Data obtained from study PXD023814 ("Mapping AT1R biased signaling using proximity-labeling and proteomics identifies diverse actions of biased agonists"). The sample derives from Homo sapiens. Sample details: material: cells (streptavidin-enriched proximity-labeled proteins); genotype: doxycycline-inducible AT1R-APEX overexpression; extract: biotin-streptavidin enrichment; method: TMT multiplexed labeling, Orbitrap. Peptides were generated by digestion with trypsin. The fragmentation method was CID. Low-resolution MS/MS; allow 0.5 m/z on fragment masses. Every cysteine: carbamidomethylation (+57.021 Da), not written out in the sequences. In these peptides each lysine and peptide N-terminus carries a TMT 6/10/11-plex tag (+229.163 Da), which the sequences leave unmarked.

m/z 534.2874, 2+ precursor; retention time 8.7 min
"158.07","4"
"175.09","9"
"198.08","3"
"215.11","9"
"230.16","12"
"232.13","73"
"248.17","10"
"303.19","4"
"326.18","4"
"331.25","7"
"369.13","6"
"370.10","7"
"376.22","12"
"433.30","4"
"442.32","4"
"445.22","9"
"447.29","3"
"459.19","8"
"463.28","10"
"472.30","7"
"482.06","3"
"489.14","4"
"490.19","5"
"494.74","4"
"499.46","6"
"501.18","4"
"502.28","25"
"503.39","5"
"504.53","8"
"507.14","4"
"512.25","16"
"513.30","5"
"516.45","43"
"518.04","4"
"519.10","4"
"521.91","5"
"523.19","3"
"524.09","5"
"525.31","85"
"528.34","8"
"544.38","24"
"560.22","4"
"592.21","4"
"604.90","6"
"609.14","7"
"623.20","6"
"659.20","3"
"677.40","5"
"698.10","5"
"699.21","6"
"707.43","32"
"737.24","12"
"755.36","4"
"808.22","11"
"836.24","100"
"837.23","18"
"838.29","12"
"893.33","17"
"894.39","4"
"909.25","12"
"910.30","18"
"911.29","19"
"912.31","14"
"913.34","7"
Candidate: TNVYEGR
Match confidence: high
Modified residues: only the fixed ones | Precursor error: -0.7 ppm | Share of listed intensity explained: 57% | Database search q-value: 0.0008 | Residues the ladder does not order: none
Labelled peaks:
"158.07","4" "y1-NH3+"
"175.09","9" "y1+"
"198.08","3" "unknown"
"215.11","9" "y2-NH3+"
"230.16","12" "unknown"
"232.13","73" "y2+"
"248.17","10" "unknown"
"303.19","4" "unknown"
"326.18","4" "unknown"
"331.25","7" "b1+"
"369.13","6" "unknown"
"370.10","7" "unknown"
"376.22","12" "unknown"
"433.30","4" "unknown"
"442.32","4" "unknown"
"445.22","9" "b2+"
"447.29","3" "unknown"
"459.19","8" "unknown"
"463.28","10" "unknown"
"472.30","7" "unknown"
"482.06","3" "unknown"
"489.14","4" "unknown"
"490.19","5" "unknown"
"494.74","4" "unknown"
"499.46","6" "unknown"
"501.18","4" "unknown"
"502.28","25" "unknown"
"503.39","5" "unknown"
"504.53","8" "unknown"
"507.14","4" "y4-NH3+"
"512.25","16" "unknown"
"513.30","5" "unknown"
"516.45","43" "a3+"
"518.04","4" "unknown"
"519.10","4" "unknown"
"521.91","5" "unknown"
"523.19","3" "unknown"
"524.09","5" "y4+"
"525.31","85" "precursor-H2O++"
"528.34","8" "unknown"
"544.38","24" "b3+"
"560.22","4" "unknown"
"592.21","4" "unknown"
"604.90","6" "unknown"
"609.14","7" "unknown"
"623.20","6" "y5+"
"659.20","3" "unknown"
"677.40","5" "unknown"
"698.10","5" "unknown"
"699.21","6" "unknown"
"707.43","32" "b4+"
"737.24","12" "y6+"
"755.36","4" "unknown"
"808.22","11" "unknown"
"836.24","100" "b5+"
"837.23","18" "b5+ iso1"
"838.29","12" "unknown"
"893.33","17" "b6+"
"894.39","4" "b6+ iso1"
"909.25","12" "unknown"
"910.30","18" "unknown"
"911.29","19" "unknown"
"912.31","14" "unknown"
"913.34","7" "unknown"